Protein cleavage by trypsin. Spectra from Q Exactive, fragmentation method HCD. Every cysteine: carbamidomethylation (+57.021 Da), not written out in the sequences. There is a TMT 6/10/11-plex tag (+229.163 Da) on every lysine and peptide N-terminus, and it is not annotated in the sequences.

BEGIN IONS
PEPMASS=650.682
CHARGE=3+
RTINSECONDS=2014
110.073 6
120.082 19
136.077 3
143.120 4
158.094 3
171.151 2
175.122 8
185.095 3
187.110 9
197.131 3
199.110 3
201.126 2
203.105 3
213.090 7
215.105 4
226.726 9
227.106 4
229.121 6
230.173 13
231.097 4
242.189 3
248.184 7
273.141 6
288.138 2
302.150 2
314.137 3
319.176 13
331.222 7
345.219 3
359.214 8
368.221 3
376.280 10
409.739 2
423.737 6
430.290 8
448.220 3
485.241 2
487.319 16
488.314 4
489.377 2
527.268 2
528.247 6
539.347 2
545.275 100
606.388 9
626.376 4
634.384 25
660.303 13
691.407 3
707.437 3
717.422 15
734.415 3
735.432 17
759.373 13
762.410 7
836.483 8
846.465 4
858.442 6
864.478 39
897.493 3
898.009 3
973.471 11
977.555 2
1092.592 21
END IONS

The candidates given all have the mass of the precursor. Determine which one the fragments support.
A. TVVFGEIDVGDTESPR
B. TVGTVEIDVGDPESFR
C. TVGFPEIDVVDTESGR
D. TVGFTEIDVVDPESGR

D fits best. Matched b and y ions stand at 4 for A, 4 for B, 7 for C and 17 for D.

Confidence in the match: almost certain
Labelled peaks: {"175.12": "y1", "319.18": "y3", "448.22": "y4", "545.28": "y5", "273.14": "y5^2", "660.30": "y6", "759.37": "y7", "858.44": "y8", "973.47": "y9", "331.22": "b1", "430.29": "b2", "487.32": "b3", "634.38": "b4", "735.43": "b5", "864.48": "b6", "977.56": "b7", "1092.59": "b8", "158.09": "y1-NH3", "302.15": "y3-NH3", "527.27": "y5-H2O", "528.25": "y5-NH3", "717.42": "b5-H2O", "846.47": "b6-H2O", "606.39": "a4", "707.44": "a5", "836.48": "a6", "185.10": "int DP-CO", "187.11": "int DV-CO", "199.11": "int PE-CO", "201.13": "int ID-CO", "203.11": "int TE-CO", "213.09": "int DP", "215.11": "int DV", "227.11": "int PE", "229.12": "int ID", "231.10": "int TE", "314.14": "int PES", "120.08": "immonium F", "230.17": "cleaved tag", "488.31": "b3 13C"}